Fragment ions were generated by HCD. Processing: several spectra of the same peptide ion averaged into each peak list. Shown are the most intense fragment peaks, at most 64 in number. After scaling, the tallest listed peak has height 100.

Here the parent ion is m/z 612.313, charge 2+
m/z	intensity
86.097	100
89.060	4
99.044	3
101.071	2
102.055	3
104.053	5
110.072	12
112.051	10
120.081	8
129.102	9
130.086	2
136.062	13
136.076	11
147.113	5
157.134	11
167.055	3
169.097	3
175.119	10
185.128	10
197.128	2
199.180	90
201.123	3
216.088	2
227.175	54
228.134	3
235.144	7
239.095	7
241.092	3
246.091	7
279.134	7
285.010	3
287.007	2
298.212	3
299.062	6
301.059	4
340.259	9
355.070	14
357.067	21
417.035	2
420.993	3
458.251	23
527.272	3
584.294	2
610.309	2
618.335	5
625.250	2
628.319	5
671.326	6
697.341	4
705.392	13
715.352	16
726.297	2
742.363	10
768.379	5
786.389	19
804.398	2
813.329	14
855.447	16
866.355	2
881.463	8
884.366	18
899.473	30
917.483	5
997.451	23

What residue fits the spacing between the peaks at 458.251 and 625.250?
The observed gap, 166.999, agrees with the residue mass of serine (S) with phosphorylation, 166.998.

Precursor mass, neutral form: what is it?
1222.611 Da, calculated as (m/z − 1.00728) × 2.

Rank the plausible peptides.
LILASTS[Phospho]PWR (prob. 0.98)

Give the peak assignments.
86.097 immonium L/I; 157.134 LA-CO internal; 175.119 y1; 185.128 LA internal; 199.180 a2; 227.175 b2; 298.212 ILA internal; 340.259 b3; 458.251 y3; 527.272 y4-H3PO4; 625.250 y4; 628.319 y5-H3PO4; 715.352 y6-H3PO4; 726.297 y5; 786.389 y7-H3PO4; 813.329 y6; 866.355 y7-H2O; 884.366 y7; 899.473 y8-H3PO4; 997.451 y8

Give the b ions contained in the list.
b2 and b3.

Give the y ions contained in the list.
y1, y3, y4, y5, y6, y7 and y8.